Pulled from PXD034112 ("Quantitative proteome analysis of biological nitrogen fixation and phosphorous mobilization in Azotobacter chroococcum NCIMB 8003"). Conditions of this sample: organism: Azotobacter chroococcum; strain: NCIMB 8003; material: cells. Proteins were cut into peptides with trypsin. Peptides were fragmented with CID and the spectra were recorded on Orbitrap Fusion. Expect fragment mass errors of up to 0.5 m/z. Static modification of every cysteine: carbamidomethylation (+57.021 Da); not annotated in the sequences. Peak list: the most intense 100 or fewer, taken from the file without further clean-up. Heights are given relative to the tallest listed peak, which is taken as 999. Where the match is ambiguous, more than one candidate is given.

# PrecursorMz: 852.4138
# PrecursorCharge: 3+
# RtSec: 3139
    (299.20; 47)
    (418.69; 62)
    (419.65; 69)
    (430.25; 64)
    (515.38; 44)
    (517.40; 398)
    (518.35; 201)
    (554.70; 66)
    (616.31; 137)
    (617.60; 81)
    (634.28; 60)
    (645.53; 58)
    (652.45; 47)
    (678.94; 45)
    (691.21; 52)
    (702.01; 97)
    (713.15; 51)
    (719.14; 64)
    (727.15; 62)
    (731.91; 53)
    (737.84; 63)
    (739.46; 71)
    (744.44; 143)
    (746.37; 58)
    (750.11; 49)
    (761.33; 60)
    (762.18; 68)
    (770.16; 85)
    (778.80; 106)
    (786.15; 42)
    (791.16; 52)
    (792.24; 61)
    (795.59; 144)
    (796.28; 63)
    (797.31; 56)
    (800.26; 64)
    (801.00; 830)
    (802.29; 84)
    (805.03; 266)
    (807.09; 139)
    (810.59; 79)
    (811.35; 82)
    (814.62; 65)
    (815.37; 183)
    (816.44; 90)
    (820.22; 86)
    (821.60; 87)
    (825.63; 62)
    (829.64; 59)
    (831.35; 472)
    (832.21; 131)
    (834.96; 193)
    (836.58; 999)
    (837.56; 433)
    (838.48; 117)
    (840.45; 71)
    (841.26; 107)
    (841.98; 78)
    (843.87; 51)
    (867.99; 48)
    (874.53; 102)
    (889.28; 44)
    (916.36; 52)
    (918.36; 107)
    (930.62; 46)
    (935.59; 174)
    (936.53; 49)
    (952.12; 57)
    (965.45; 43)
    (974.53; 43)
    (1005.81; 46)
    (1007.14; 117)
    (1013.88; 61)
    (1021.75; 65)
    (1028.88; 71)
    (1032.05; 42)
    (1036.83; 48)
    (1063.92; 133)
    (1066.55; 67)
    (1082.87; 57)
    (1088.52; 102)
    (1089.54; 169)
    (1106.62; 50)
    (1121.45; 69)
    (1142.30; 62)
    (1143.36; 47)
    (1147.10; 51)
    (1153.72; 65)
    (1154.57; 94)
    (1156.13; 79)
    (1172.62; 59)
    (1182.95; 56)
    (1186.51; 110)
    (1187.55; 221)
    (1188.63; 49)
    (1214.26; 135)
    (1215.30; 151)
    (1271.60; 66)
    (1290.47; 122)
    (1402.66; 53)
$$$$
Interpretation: KSVDDYQ(deam)ECYLAM(ox)VPSHAVVAR
Chance of being right: 85%
Formula: C110H171N29O37S2 | Calculated monoisotopic mass: 2554.1832 Da | Error: +14.2 ppm | Intensity explained: 27% | Cleavages seen: 9 of 21 | Neutral mass: 2554.220 Da
Fragment assignments: y5 (515.38); y6 (652.45); y7 (739.46); y8 (836.58); y9 (935.59); y11 (1153.72); y14^2 (795.59); y18^2 (1063.92); y21^2 (1214.26); b4 (430.25); b11 (1402.66); b11^2 (702.01); b10-H2O (1271.60); a5 (517.40); y8 iso1 (837.56); y9 iso1 (936.53)